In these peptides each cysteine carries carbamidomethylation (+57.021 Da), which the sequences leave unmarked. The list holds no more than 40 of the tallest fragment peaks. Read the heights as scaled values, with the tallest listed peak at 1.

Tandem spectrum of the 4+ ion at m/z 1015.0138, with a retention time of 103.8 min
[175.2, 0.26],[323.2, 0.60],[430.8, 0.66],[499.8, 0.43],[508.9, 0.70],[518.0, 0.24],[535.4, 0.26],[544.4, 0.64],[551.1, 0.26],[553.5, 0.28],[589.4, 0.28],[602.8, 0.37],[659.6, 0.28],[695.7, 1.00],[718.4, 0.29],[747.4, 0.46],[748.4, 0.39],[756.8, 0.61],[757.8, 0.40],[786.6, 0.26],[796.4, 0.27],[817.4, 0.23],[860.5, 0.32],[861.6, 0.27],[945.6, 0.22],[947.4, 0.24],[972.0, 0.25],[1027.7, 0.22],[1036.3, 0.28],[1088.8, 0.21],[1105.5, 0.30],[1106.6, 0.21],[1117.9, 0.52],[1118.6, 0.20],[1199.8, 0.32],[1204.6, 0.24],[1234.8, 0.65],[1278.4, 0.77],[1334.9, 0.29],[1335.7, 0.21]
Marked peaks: 175.2 (y1), 323.2 (b3), 430.8 (b8^2), 518.0 (b10^2), 551.1 (b5), 553.5 (b11^2), 589.4 (y5), 602.8 (b12^2), 695.7 (b14^2), 718.4 (y6), 747.4 (b7), 817.4 (y7), 860.5 (b8), 945.6 (y8), 947.4 (b9), 972.0 (y17^2), 1036.3 (y18^2), 1105.5 (b11), 1106.6 (b11 iso1), 1117.9 (y19^2), 1204.6 (b12), 1234.8 (y21^2), 1278.4 (y22^2), 1334.9 (y23^2)
Top candidate: NAHPMPVLSSAVNALSAYYQDSLDPLDNKQVELSTIR
Assignment confidence: 99%
Formula: C177H282N48O59S
Calculated monoisotopic mass: 4056.0262 Da
Intensity explained: 62%
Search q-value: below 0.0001
Protein: Citrate synthase (gltA, A0R417)
Measured neutral mass: 4056.026 Da
Order not shown by the fragments: N1-H3, P4-M5, P6-V7, N13-A14, A17-Y18, D21-K29, L33-I36

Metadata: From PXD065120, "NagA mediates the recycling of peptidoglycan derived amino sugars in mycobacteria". Sample from Mycolicibacterium smegmatis. The sample: material: whole cells; medium: Middlebrook 7H9; time: mid-exponential phase (OD600 0.8); genotype: nagA deletion mutant. Peptides were generated by digestion with trypsin. The mass spectrometer was Orbitrap Fusion. Fragments were measured at unit resolution, so match them within 0.5 m/z.